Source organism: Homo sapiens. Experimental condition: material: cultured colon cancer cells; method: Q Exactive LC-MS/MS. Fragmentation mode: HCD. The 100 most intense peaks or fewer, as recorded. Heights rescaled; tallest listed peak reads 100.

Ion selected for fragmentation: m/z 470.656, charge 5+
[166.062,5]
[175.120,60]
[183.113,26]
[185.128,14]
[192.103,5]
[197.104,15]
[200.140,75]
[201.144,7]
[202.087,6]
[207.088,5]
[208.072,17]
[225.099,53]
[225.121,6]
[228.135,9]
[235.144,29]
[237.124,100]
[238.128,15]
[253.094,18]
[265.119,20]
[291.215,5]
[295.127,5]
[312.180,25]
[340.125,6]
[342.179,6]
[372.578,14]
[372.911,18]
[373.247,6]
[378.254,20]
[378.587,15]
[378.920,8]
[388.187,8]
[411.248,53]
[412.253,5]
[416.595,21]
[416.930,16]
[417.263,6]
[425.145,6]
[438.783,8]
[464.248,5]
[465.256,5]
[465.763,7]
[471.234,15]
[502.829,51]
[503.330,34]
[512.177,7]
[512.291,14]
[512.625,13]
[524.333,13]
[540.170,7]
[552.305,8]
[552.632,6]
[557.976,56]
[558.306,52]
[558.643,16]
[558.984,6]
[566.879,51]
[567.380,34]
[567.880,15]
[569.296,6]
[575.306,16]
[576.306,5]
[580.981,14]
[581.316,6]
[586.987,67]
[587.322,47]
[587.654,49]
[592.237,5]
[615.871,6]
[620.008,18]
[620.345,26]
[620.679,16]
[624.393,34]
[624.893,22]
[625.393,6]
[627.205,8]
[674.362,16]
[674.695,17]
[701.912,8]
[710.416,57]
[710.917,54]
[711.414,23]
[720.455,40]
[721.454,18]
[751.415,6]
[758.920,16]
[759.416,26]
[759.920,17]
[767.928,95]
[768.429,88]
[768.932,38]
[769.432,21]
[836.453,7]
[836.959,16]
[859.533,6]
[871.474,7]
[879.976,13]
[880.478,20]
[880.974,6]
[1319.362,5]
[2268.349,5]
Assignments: {"175.120": "y1", "312.180": "y2", "411.248": "y3", "524.333": "y4", "720.455": "y6", "438.783": "y7^2", "502.829": "y8^2", "566.879": "y9^2", "378.254": "y9^3", "624.393": "y10^2", "416.595": "y10^3", "710.416": "y12^2", "767.928": "y13^2", "512.291": "y13^3", "836.453": "y14^2", "557.976": "y14^3", "879.976": "y15^2", "586.987": "y15^3", "620.008": "y16^3", "674.362": "y17^3", "228.135": "b2", "859.533": "y7-NH3", "615.871": "y10-NH3^2", "758.920": "y13-H2O^2", "759.416": "y13-NH3^2", "200.140": "a2", "197.104": "SH-CO internal", "207.088": "SH-H2O internal", "225.099": "SH internal", "237.124": "TY-CO internal", "253.094": "HD internal", "265.119": "TY internal", "340.125": "SHD internal", "425.145": "HDGD internal", "201.144": "a2 M+1", "238.128": "TY-CO internal M+1", "378.587": "y9^3 M+1", "378.920": "y9^3 M+2", "412.253": "y3 M+1", "416.930": "y10^3 M+1", "417.263": "y10^3 M+2", "503.330": "y8^2 M+1", "512.625": "y13^3 M+1", "558.306": "y14^3 M+1", "558.643": "y14^3 M+2", "567.380": "y9^2 M+1", "567.880": "y9^2 M+2", "587.322": "y15^3 M+1", "587.654": "y15^3 M+2", "620.345": "y16^3 M+1", "620.679": "y16^3 M+2", "624.893": "y10^2 M+1", "625.393": "y10^2 M+2", "674.695": "y17^3 M+1", "710.917": "y12^2 M+1", "711.414": "y12^2 M+2", "721.454": "y6 M+1", "759.920": "y13-NH3^2 M+1", "768.429": "y13^2 M+1", "768.932": "y13^2 M+2", "769.432": "y13^2 M+3", "880.478": "y15^2 M+1", "880.974": "y15^2 M+2"}
Possible identities: {"NLTYVSHDGDDKKRPVIVHR": "99%"}
Chemical formula: C102H165N33O31 | Matched intensity: 84% | Taxon: Homo sapiens | Neutral mass: 2348.244 Da | Residues whose order the peaks leave open: N1-L2, G9-D10, P15-V16